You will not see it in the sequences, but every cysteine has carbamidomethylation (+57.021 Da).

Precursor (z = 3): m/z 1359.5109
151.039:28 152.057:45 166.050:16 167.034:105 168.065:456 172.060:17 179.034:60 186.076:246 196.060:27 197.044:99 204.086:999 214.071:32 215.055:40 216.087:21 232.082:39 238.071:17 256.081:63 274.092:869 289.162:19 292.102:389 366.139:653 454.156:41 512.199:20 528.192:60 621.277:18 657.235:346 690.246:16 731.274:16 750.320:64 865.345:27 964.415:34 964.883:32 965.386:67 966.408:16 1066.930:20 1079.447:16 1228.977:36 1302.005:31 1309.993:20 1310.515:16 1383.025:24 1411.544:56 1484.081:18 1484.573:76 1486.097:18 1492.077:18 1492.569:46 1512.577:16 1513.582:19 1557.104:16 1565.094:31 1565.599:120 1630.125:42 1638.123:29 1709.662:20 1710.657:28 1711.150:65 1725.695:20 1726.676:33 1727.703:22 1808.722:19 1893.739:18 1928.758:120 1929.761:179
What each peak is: 289.162: y3 +GGR | 621.277: y6 +CAT | 750.320: y7 +E | 865.345: y8 +D | 964.415: y9 +V | 1079.447: y10 +D | 1512.577: y14 | 168.065: oxonium HexNAc-2H2O | 186.076: oxonium HexNAc-H2O | 204.086: oxonium HexNAc | 274.092: oxonium NeuAc-H2O | 292.102: oxonium NeuAc | 366.139: oxonium HexHexNAc | 512.199: oxonium HexHexNAcFuc | 528.192: oxonium Hex2HexNAc | 657.235: oxonium HexHexNAcNeuAc | 964.883: Y1^2+ | 1725.695: Y0 | 1928.758: Y1 | 965.386: Y1^2+ isotope | 1513.582: y14 isotope | 1929.761: Y1 isotope
Top candidate: VN[+2350.8304]GSCEDVDECATGGR (0.90)
PTMs: an N-glycan of composition HexNAc4Hex5Fuc1NeuAc2 on N2
Chemical formula: C154H250N28O95S2
Monoisotopic mass: 4075.5034 Da
Precursor error: +1.8 ppm
Intensity explained: 75%
Cleavages seen: 7 of 15
Residues whose order the peaks leave open: V1-N2, G3-E6, C11-T13, G14-R16

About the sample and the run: Digestion: trypsin. Tandem mass spectra were obtained by HCD.